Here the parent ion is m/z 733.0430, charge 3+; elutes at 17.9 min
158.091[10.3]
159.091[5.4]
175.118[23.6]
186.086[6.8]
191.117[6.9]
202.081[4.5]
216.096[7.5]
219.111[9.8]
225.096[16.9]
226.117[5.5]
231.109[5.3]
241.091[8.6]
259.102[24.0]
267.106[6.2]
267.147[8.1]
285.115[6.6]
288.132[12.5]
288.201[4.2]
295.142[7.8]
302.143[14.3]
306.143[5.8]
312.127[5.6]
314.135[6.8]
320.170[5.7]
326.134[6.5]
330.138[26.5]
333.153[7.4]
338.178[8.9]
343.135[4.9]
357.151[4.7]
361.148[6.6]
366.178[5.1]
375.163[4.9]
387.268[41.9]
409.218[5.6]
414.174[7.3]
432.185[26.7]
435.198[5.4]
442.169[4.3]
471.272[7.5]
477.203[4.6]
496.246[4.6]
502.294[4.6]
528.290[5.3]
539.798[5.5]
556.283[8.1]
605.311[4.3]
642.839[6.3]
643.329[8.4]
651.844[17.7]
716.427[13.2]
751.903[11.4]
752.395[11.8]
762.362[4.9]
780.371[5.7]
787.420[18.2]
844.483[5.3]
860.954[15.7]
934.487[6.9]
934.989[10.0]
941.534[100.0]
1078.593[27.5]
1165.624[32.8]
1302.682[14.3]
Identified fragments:
y8	941.534
y3	387.268
y10	1165.624
y9	1078.593
b4	330.138
b3	259.102
y1	175.118
y14 2+	787.420
y11 2+	651.844
int. HS	225.096
y15 2+	860.954
a4	302.143
y11	1302.682
y6	716.427
int. FAS-H2O	288.132
y13 2+	751.903
y1-NH3	158.091
y16 2+ 13C	934.989
int. AF	219.111
int. SIH	338.178
b3-H2O	241.091
y11-NH3 2+	643.329
int. FF-CO	267.147
int. FF	295.142
y8 2+	471.272
int. NAF	333.153
y16 2+	934.487
int. AF-CO	191.117
int. NA	186.086
y11-H2O 2+	642.839
int. FAS	306.143
int. SIH-H2O	320.170
b4-H2O	312.127
int. ASIH	409.218
int. PQ	226.117
y9 2+	539.798
a3	231.109
y7	844.483
int. AFF	366.178
b5	477.203
y4	502.294
int. SN	202.081
y2	288.201
Match: GSNAFFASIHSHPQTLDVLR
Confidence: firm, 99%
Monoisotopic mass: 2196.1076 Da | Error: -0.2 ppm | Share of listed intensity explained: 80% | Bonds covered: 15 of 19 | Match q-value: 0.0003 | Order not shown by the fragments: G1-N3, S8-I9, T15-L16

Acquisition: Cleavage enzyme: trypsin. Instrument = Q Exactive; fragmentation = HCD.